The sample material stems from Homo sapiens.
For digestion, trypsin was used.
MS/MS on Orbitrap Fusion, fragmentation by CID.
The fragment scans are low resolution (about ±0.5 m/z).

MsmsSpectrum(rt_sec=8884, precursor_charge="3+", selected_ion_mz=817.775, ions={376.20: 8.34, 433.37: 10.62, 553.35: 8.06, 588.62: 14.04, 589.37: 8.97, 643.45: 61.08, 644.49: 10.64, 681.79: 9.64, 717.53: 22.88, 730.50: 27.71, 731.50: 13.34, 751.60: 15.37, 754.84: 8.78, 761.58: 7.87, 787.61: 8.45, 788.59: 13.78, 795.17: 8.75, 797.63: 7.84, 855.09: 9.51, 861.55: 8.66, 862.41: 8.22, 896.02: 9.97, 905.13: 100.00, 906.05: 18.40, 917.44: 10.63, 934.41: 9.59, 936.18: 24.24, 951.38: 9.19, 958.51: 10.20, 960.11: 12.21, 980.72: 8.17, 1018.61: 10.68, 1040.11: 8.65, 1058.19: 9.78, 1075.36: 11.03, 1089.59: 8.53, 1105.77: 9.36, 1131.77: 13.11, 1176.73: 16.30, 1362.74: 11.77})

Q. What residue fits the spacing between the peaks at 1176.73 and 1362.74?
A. gap=186.01; residue=tryptophan (W); residue mass=186.08

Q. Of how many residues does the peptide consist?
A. Length: 18 residues.

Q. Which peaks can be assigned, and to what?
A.
  376.20 y1
  433.37 y2
  553.35 b8 2+
  643.45 y4
  644.49 y4 13C
  681.79 b10 2+
  717.53 b11 2+
  730.50 y5
  731.50 y5 13C
  788.59 b12-H2O 2+
  795.17 y12-H2O 2+
  797.63 b12 2+
  861.55 b13 2+
  896.02 b14-H2O 2+
  905.13 b14 2+
  958.51 b7
  1018.61 y7
  1089.59 y8
  1105.77 b8
  1176.73 b9
  1362.74 b10

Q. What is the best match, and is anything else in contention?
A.
1) [TMT6plex]-QSLAESLFAWAC[Carbamidomethyl]QSPLGK[TMT6plex] (prob. 99%)

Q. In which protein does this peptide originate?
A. Nuclear pore complex protein Nup205 (NUP205, Q92621), residues 226 to 243.

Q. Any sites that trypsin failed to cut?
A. Count: 0.